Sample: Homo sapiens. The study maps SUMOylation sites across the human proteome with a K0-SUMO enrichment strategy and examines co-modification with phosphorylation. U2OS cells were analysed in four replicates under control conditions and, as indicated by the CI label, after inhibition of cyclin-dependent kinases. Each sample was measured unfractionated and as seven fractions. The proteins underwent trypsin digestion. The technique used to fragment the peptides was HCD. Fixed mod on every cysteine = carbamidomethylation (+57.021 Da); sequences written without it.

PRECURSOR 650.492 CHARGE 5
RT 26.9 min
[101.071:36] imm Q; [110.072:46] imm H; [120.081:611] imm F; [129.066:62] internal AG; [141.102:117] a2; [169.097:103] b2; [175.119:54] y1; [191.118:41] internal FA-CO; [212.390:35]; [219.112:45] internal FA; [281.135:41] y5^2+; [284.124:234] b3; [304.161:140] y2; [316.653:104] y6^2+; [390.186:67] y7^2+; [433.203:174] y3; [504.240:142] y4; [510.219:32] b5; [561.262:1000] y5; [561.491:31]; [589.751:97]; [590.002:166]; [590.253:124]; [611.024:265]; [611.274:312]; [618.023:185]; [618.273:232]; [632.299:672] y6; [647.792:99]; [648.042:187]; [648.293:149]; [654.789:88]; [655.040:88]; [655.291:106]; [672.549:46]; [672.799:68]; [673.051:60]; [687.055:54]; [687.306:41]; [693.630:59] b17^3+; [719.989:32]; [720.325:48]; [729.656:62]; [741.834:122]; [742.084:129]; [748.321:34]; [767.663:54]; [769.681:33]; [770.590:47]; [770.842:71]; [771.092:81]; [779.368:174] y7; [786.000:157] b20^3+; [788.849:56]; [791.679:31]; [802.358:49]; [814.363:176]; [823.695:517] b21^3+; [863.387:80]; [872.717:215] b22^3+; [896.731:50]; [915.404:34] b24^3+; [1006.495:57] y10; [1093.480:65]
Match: PADPEEQQSHHHHHHHHYGGLFAGAEER via the M+1 peak
How sure: good
Formula: C140H191N49O43; Monoisotopic mass: 3246.4265 Da; Bonds covered: 13 of 27; Source protein: Zinc finger protein 281 (ZNF281, Q9Y2X9); Position in protein: 132-159; Taxon: Homo sapiens